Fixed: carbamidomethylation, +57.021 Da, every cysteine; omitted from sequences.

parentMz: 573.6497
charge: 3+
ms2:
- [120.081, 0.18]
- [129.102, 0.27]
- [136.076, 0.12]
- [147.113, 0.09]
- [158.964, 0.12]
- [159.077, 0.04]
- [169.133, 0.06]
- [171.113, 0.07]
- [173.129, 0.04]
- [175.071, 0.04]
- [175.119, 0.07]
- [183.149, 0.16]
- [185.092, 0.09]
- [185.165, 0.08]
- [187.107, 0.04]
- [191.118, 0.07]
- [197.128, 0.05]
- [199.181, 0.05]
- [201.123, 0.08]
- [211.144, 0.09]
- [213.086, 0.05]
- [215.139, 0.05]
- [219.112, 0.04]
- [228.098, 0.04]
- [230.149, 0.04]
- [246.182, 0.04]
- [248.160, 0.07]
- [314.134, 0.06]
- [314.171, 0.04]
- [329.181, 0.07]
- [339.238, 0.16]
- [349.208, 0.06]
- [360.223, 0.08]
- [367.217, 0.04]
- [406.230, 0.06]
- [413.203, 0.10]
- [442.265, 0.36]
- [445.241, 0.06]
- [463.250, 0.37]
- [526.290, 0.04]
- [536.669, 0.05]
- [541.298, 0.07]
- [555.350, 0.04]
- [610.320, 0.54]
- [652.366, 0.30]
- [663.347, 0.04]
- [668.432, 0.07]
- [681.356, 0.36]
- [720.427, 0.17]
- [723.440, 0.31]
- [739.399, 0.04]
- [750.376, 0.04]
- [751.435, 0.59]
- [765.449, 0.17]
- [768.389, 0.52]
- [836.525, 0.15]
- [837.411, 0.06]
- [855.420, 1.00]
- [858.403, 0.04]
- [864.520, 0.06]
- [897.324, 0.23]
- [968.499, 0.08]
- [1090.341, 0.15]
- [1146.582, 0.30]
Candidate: PLKPTDVLSSAFGGTTK - 99%
Modifications: none
Formula: C77H127N19O25
Monoisotopic mass: 1717.9251 Da
Precursor error: +1.3 ppm
Bond coverage: 14 of 16
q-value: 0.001
Protein match: Uncharacterized protein (NVIE_016740, A0A060HS03)
Measured neutral mass: 1717.927 Da
Residues whose order the peaks leave open: P4-D6
Fragment matches:
y9	855.42
b7	751.44
y6	610.32
y8	768.39
y5	463.25
y7	681.36
a7	723.44
b6	652.37
y1-H2O	129.10
Imm-F	120.08
a2	183.15
b3	339.24
a8	836.53
PTDV internal	413.20
b2	211.14
y1	147.11
LS internal	201.12
y10	968.50
AF-CO internal	191.12
y2	248.16
y16^3	541.30
y9-H2O	837.41
y5-H2O	445.24
b8	864.52
y4	406.23
y3	349.21
PTD internal	314.13
y2-H2O	230.15
SA internal	159.08
y8-H2O	750.38
SS internal	175.07
y7-H2O	663.35
PTDVL internal	526.29
LS-CO internal	173.13
b7-H2O^2	367.22
AF internal	219.11

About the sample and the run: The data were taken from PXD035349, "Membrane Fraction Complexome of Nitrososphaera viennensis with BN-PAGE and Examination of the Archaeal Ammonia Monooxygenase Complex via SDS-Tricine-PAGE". The sample originates from Nitrososphaera viennensis EN76. Conditions of this sample: strain: EN76; material: membrane fraction; medium: freshwater medium with ammonium chloride and pyruvate; setting: continuous bioreactor culture; extract: n-dodecyl-beta-D-maltoside solubilised membrane proteins, gel bands. Enzyme: trypsin. The peptides were measured on Q Exactive HF. The software merged each recognised isotope cluster into one peak at charge 1.